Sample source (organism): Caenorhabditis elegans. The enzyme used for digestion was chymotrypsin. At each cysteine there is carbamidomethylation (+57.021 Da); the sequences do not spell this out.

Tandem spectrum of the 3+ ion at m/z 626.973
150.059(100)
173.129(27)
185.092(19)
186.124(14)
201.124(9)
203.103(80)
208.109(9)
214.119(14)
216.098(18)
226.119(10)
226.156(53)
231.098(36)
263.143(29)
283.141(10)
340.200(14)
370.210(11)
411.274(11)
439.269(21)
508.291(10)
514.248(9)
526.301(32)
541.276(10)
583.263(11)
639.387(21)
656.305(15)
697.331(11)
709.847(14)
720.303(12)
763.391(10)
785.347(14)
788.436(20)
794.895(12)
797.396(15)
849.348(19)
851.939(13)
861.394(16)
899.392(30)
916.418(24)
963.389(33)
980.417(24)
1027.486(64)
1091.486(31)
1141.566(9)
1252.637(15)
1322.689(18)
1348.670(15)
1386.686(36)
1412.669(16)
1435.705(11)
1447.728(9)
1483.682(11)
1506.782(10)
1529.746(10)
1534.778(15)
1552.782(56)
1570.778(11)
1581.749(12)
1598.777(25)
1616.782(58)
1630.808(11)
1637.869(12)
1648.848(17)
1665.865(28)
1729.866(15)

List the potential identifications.
TEM[+15.9949]ARDENKPKNVSIM
Estimated probability: 0.99

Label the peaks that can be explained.
y1 at 150.059, a2 at 203.103, b9-CH4SO at 1027.486, b14 at 1616.782, b14-CH4SO at 1552.782, b2 at 231.098, b8 at 963.389, internal PKNVS at 526.301, b9 at 1091.486, b8-CH4SO at 899.392, y2 at 263.143, b15-CH4SO at 1665.865, b14-H2O at 1598.777, internal PKNV at 439.269, internal PKNVSI at 639.387, y7 at 788.436, b7 at 849.348, b12-H2O at 1412.669, b11-CH4SO at 1252.637, b15 at 1729.866, b6-CH4SO at 656.305, internal NKP at 340.200, b7-CH4SO at 785.347, b6 at 720.303, y14-H2O at 1630.808, b5-CH4SO at 541.276, b13 at 1529.746

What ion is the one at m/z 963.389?
m/z 963.389 corresponds to b8, i.e. the first 8 residues (TEMARDEN), charge 1+.

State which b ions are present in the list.
b2, b6, b7, b8, b9, b13, b14 and b15.